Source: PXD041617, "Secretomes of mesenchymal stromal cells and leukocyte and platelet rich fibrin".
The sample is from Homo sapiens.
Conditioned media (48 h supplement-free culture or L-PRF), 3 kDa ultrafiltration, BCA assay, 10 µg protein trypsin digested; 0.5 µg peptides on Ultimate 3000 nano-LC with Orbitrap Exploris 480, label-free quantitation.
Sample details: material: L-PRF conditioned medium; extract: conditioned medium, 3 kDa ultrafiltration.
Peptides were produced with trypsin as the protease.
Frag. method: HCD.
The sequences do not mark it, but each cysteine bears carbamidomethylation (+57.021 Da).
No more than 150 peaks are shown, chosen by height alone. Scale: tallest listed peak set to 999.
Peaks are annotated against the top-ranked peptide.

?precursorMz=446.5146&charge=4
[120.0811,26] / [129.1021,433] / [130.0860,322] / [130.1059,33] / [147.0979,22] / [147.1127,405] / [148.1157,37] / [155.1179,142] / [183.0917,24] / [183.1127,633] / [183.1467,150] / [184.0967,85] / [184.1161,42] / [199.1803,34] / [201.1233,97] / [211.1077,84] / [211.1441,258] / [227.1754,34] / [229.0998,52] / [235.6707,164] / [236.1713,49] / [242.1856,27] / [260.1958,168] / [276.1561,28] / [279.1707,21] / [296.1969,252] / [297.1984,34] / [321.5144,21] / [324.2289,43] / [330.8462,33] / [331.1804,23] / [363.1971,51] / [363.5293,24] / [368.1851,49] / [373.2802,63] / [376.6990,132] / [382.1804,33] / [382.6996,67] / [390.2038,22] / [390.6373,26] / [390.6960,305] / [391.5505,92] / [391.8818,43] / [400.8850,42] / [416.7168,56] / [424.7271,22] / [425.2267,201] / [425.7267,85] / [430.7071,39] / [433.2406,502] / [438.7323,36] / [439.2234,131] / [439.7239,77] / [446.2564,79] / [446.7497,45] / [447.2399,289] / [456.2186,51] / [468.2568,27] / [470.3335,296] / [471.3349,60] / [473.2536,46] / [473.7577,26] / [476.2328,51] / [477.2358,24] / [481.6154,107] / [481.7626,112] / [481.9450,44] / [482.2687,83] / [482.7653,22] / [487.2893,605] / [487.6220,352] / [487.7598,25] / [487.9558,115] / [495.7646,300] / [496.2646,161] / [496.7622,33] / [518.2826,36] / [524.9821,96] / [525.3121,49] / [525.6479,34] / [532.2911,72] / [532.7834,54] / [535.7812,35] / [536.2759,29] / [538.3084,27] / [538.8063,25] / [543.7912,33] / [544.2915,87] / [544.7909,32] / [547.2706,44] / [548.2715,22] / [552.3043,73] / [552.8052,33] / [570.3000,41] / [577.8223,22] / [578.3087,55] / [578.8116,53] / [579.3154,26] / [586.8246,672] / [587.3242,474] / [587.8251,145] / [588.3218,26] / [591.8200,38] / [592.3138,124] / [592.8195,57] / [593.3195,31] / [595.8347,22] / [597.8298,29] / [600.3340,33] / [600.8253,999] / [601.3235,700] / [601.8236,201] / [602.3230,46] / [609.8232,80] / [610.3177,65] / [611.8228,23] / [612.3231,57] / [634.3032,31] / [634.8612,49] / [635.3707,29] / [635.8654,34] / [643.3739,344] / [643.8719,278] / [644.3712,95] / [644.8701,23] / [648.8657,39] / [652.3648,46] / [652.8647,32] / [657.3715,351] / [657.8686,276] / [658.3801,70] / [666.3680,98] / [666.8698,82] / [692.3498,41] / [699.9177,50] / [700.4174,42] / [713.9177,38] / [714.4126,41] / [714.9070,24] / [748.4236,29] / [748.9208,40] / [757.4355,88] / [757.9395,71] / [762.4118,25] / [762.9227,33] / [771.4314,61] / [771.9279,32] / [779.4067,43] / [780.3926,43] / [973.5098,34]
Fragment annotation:
ion	m/z
y1+	147.1127
y2+	260.1958
y3+	373.2802
y4+	470.3335
y4++	235.6707
y12+++	487.2893
y13+++	524.9821
b2+	211.1077
b7+	779.4067
b7++	390.2038
b8++	468.2568
b9++	532.2911
b10++	600.8253
b10+++	400.8850
b13++	762.4118
y1-H2O+	129.1021
y1-NH3+	130.0860
y2-H2O+	242.1856
b10-H2O++	591.8200
a2+	183.1127
a3+	296.1969
internal-LLP	324.2289
internal-PSRD	456.2186
internal-PSRDR	612.3231
y1-H2O+ iso1	130.1059
y1+ iso1	148.1157
a2+ iso1	184.1161
y4++ iso1	236.1713
a3+ iso1	297.1984
y4+ iso1	471.3349
y12+++ iso1	487.6220
y12+++ iso2	487.9558
y13+++ iso1	525.3121
y13+++ iso2	525.6479
b10++ iso1	601.3235
b10++ iso2	601.8236
b10++ iso3	602.3230
Candidate peptides:
* D(-18.01)LLPSRDRQHLPLIK	70%
* DLLPSRD(-18.01)RQHLPLIK	10%
* DLLPS(-18.01)RDRQHLPLIK	10%
Localization is not certain.
Protein match: Fibrinogen alpha chain (FGA, P02671)
Protein positions: 211-225
Species: Homo sapiens
Observed mass: 1782.029 Da